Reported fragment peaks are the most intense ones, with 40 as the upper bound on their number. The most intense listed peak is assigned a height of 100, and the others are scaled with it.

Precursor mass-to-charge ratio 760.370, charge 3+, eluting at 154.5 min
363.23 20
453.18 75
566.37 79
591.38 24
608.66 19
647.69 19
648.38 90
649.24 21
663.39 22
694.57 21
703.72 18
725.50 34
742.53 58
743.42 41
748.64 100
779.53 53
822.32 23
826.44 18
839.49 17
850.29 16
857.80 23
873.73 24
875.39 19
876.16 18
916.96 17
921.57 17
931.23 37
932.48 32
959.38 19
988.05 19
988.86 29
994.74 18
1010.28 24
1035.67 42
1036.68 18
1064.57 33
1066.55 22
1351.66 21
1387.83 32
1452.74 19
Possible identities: {"[Delta:H(2)C(2)]-VEVVIPEEYMGDIMGDITSR": "good"}
Modified residues: an acetaldehyde adduct on the N-terminus; Calculated mass: 2278.0861 Da; Explained intensity: 47%; Cleavages seen: 10 of 19; From protein: Elongation factor G (fusA, P80868); Stretches of unproven order: V1-V4, Y9-M10, G11-D12, D16-I17, T18-R20
Fragment matches:
- 363.23: y3
- 453.18: b4
- 566.37: b5
- 591.38: y5
- 608.66: b10²⁺
- 648.38: y6
- 649.24: y6 iso1
- 663.39: b6
- 694.57: b12²⁺
- 779.53: y7
- 857.80: y15²⁺
- 875.39: y8-NH3
- 921.57: b8
- 959.38: b17²⁺
- 1064.57: y10
- 1066.55: b9-H2O
- 1387.83: b12

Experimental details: Sampled organism(s): Bacillus subtilis subsp. subtilis str. 168. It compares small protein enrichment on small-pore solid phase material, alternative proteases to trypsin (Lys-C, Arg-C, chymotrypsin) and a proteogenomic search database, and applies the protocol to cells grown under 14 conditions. Sample details: strain: 168 trp+; material: cells; extract: trypsin digest; method: LTQ Orbitrap Elite, CID. For digestion, trypsin was used. For these spectra the fragmentation method was CID. Fragment m/z values are accurate only to about 0.5.